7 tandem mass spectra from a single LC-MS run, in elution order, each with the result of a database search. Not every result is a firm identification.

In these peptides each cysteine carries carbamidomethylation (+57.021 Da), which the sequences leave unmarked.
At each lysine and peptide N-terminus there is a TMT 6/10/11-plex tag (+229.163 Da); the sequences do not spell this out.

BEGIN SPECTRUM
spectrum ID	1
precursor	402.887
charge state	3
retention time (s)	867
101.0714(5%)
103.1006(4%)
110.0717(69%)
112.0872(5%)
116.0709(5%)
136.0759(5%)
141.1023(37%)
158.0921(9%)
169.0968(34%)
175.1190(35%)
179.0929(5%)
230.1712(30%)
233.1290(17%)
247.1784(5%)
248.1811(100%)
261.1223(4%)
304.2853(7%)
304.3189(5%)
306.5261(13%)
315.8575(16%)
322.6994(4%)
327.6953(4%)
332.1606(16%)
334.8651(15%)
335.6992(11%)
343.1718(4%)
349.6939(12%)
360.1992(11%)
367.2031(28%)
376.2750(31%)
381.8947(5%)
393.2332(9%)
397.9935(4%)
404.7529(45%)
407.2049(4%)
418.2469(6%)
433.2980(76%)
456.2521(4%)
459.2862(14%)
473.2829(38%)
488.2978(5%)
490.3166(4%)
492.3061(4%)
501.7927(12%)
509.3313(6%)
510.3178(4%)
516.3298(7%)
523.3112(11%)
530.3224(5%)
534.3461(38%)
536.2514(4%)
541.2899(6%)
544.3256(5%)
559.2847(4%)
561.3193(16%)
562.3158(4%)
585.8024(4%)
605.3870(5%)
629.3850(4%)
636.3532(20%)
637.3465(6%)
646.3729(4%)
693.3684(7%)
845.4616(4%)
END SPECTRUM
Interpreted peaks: none made
Best candidate: unknown

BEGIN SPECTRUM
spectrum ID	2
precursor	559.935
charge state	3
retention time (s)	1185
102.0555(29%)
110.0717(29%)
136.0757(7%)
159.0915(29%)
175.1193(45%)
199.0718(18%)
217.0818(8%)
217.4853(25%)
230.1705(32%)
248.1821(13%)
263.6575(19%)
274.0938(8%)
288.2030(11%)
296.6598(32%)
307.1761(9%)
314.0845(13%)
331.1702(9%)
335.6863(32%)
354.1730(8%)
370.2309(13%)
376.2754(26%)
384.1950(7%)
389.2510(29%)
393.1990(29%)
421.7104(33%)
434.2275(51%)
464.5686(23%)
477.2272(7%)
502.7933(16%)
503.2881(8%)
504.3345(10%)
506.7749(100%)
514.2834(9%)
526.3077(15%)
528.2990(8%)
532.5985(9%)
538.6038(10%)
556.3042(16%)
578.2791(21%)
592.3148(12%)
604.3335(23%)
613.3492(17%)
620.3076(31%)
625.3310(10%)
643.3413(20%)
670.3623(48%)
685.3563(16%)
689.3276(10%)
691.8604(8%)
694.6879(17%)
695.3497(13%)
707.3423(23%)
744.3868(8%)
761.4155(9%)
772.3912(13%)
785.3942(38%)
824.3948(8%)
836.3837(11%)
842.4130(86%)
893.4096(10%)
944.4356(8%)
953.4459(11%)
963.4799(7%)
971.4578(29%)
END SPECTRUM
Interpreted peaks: none made
Best candidate: unassigned

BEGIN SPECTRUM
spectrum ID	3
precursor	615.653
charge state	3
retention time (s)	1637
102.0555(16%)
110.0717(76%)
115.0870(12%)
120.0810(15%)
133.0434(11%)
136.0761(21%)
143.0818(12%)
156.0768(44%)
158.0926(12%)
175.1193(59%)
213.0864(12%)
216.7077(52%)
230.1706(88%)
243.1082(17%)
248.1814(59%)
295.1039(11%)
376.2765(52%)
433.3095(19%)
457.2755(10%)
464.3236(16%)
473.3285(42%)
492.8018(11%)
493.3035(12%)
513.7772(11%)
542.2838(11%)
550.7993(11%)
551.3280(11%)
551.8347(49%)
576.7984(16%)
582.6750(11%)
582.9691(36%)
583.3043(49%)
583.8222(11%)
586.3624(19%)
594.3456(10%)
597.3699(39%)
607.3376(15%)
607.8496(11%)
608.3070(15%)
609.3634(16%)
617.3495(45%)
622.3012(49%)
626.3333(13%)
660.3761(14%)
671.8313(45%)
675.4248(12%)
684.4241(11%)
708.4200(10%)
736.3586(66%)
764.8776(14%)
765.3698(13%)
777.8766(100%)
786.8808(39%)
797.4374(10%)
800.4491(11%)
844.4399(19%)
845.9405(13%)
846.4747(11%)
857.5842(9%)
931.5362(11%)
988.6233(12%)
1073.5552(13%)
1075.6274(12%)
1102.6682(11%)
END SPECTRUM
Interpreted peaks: none made
Best candidate: unidentified

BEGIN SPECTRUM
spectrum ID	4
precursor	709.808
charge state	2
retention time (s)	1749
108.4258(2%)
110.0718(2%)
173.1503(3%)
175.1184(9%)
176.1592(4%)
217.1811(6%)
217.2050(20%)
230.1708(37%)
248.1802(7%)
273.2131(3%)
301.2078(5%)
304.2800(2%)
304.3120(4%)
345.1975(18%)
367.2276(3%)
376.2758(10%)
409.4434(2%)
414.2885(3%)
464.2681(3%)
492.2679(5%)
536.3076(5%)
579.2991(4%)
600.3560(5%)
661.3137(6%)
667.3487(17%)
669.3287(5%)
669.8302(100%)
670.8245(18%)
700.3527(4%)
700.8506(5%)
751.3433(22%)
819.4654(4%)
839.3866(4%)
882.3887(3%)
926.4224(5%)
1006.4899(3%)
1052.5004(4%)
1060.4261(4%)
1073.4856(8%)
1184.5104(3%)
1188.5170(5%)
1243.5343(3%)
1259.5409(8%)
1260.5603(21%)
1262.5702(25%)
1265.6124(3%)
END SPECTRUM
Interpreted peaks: none made
Best candidate: unidentified
Part of the spectrum fits: DFSGDMCK (2+), giving 376.2758 is y1; 492.2679 is b2; 536.3076 is y2; 579.2991 is b3; 667.3487 is y3; 751.3433 is b5; 882.3887 is b6; 926.4224 is y6

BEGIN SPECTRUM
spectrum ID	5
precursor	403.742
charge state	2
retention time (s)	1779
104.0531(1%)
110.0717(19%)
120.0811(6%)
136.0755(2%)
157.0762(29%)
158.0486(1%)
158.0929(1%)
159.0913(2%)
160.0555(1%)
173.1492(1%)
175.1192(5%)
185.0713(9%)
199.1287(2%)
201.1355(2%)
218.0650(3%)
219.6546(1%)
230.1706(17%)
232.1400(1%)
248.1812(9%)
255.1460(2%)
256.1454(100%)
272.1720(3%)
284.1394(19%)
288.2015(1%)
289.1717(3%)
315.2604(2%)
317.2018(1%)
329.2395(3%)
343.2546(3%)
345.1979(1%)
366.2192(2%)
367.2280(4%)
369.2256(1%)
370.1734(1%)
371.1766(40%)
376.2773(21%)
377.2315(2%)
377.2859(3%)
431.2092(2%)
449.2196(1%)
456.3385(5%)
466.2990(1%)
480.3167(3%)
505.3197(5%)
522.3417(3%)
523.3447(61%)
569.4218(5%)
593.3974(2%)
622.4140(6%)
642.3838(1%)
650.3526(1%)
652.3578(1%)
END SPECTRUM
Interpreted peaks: none made
Best candidate: no reliable match

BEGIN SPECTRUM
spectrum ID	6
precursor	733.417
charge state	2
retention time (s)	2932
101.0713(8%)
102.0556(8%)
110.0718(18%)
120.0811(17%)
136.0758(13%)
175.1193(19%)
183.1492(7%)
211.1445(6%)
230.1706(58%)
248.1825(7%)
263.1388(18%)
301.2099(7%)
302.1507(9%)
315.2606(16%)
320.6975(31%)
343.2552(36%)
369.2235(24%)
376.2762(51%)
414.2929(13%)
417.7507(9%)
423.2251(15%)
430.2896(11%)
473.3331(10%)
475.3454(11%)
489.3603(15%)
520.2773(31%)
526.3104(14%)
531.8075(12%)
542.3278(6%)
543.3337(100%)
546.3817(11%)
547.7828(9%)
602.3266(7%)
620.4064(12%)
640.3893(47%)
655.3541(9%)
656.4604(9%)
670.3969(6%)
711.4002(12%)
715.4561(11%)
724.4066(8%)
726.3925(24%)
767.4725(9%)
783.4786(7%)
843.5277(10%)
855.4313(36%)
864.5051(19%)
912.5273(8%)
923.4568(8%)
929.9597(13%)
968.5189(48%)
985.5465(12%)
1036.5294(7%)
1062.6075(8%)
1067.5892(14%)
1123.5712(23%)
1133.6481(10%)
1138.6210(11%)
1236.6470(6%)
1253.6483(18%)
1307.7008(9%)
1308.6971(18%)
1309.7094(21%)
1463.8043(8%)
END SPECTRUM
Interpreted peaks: none made
Best candidate: unassigned
Part of the spectrum fits: AIEPPPLDAVIEAEHTLR (3+), giving 175.1193 is y1; 414.2929 is b2; 526.3104 is y4; 543.3337 is b3; 640.3893 is b4; 655.3541 is y5; 726.3925 is y6; 855.4313 is y7; 968.5189 is y8; 1062.6075 is b8; 1067.5892 is y9; 1133.6481 is b9; 1138.6210 is y10; 1253.6483 is y11

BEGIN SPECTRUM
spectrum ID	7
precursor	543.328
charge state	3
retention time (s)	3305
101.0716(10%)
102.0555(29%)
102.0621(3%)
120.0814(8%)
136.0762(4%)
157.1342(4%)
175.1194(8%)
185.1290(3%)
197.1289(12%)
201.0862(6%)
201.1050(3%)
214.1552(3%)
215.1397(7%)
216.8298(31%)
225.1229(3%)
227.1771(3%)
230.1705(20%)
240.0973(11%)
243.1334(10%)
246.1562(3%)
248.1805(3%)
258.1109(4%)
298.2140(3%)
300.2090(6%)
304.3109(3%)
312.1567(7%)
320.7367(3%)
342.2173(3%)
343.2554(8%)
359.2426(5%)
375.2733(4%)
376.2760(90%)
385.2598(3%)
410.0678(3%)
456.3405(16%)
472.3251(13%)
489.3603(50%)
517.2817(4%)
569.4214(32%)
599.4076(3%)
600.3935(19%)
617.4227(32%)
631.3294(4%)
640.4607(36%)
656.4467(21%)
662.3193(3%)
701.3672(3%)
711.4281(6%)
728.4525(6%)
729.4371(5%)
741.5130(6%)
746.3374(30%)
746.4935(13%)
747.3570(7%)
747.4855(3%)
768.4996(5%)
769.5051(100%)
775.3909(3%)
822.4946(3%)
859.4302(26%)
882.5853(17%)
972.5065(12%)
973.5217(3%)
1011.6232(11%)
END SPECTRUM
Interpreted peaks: 175.1194 is y1 +R; 246.1562 is y2 +A; 359.2426 is y3 +L; 472.3251 is y4 +L; 656.4467 is y6 +LA; 517.2817 is b3 +ESA; 631.3294 is b5 +GG; 746.3374 is b6 +D; 859.4302 is b7 +L; 972.5065 is b8 +L; 342.2173 is y3-NH3; 102.0555 is immonium E; 230.1705 is intact tag
Best candidate: ESAGGDLLLALLAR [0.75]; other [0.25]

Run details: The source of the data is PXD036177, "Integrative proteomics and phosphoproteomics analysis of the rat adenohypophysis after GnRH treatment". The sample was taken from Rattus norvegicus. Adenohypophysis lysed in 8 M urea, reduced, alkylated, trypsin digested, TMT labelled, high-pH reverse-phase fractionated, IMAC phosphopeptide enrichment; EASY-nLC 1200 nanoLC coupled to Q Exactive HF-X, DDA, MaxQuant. Recorded for this sample: material: adenohypophysis; multiplexed conditions: negative control and GnRH (gonadorelin) treated. Enzyme: trypsin. MS/MS fragmentation: HCD.